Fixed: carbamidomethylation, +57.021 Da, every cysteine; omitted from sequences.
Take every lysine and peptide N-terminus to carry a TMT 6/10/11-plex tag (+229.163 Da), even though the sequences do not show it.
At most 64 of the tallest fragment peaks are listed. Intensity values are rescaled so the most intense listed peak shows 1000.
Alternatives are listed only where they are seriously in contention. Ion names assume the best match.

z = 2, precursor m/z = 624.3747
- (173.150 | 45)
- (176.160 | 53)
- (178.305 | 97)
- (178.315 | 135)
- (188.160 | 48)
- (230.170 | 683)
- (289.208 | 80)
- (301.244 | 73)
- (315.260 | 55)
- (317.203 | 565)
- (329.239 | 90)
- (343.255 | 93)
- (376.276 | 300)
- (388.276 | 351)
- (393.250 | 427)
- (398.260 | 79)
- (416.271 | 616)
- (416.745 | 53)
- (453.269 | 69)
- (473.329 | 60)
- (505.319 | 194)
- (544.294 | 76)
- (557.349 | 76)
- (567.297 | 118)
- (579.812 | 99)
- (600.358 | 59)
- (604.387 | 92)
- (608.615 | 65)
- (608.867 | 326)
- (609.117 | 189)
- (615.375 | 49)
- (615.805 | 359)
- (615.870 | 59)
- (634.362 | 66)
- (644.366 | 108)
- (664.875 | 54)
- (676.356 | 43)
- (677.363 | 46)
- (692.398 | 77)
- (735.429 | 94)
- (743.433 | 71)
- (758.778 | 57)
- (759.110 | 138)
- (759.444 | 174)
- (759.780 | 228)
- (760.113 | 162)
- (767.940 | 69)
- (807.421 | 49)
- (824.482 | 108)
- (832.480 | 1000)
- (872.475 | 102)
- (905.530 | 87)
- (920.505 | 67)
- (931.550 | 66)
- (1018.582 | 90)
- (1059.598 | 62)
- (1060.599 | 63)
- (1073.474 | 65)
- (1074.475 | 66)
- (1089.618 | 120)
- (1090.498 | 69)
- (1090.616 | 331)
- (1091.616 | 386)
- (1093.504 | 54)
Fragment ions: 832.480 [y5], 230.170 [whole tag], 416.271 [b2], 317.203 [b1], 388.276 [a2], 376.276 [y1], 505.319 [y2], 644.366 [b4], 872.475 [b6], 735.429 [y4], 604.387 [y3], 289.208 [a1], 398.260 [b2-H2O], 743.433 [b5], 931.550 [y6], 416.745 [y5²⁺], 615.375 [p-H2O²⁺]
Top candidate: SVPMVEK (confidence 99%)
Mods: only the fixed ones
Calculated monoisotopic mass: 1246.7361 Da
Intensity explained: 45%
Bond coverage: 6 of 6
Precursor neutral mass: 1246.735 Da

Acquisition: The sample was obtained from Arabidopsis thaliana. The sample: strain: Col-4; material: seedlings; genotype: wild type; medium: half-strength Murashige and Skoog, 1% sucrose, agar; fraction: 5. Digest: trypsin. Peptides were fragmented with HCD and the spectra were recorded on Orbitrap Fusion Lumos.